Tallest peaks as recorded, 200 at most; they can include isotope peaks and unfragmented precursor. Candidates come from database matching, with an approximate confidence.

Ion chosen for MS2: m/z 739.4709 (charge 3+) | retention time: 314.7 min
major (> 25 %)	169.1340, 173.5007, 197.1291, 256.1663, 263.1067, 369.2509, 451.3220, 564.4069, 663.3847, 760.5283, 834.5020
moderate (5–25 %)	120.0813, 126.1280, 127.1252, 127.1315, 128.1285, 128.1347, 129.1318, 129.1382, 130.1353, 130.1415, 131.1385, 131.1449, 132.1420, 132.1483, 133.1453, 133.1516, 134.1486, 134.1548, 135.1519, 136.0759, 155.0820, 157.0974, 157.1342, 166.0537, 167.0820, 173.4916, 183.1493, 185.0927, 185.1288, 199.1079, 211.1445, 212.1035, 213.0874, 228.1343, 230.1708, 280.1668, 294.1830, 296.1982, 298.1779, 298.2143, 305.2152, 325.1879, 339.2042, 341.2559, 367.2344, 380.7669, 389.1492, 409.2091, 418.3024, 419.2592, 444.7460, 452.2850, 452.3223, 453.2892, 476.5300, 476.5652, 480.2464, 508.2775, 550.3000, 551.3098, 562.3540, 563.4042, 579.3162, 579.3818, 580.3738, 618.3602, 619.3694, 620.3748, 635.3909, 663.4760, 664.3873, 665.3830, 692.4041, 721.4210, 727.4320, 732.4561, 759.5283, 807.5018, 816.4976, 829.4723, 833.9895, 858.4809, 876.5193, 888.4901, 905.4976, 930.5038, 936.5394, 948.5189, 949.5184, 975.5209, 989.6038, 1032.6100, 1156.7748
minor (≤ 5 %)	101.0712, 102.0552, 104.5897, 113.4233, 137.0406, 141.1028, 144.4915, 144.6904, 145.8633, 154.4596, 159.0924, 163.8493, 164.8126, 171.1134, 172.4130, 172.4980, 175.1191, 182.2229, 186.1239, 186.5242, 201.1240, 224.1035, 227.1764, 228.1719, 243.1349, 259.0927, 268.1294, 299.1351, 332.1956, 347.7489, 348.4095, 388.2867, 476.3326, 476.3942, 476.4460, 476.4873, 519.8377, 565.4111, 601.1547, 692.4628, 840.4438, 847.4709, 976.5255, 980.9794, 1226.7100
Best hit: LAAIIPDPVVAPSIVPVLK[TMTpro] (99%)
Modified residues: a TMTpro tag on K19
Precursor mass error: +1.3 ppm
Backbone bonds with an ion: 9 of 18
Measured neutral mass: 2215.391 Da
Residues the ladder does not order: L1-A2, I5-V10, P12-V15
Peak labels: 126.1280 is reporter ion; 127.1252 is reporter ion; 127.1315 is reporter ion; 128.1285 is reporter ion; 128.1347 is reporter ion; 129.1318 is reporter ion; 129.1382 is reporter ion; 130.1353 is reporter ion; 130.1415 is reporter ion; 131.1385 is reporter ion; 131.1449 is reporter ion; 132.1420 is reporter ion; 132.1483 is reporter ion; 133.1453 is reporter ion; 133.1516 is reporter ion; 134.1486 is reporter ion; 134.1548 is reporter ion; 135.1519 is reporter ion; 157.1342 is a2; 185.1288 is b2; 228.1719 is a3; 256.1663 is b3; 280.1668 is int(PSI-H2O); 296.1982 is int(PVV); 298.1779 is int(PSI); 298.2143 is int(AII); 305.2152 is tag ion; 341.2559 is a4; 367.2344 is int(PVVA); 369.2509 is b4; 380.7669 is y4^2+; 409.2091 is int(PDPV); 451.3220 is y1; 452.3223 is y1 M+1; 508.2775 is int(PDPVV); 564.4069 is y2; 565.4111 is y2 M+1; 579.3162 is int(PDPVVA); 663.4760 is y3; 760.5283 is y4; 989.6038 is b10; 1156.7748 is y8; 1226.7100 is b13-H2O

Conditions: Species sampled: Mus musculus. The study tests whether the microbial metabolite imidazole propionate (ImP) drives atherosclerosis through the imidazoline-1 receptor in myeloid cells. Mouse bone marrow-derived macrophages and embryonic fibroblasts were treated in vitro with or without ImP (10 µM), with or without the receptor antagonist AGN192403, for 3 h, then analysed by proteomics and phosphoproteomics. Cleaved with trypsin. Spectra were acquired by HCD fragmentation; the instrument was Orbitrap Fusion.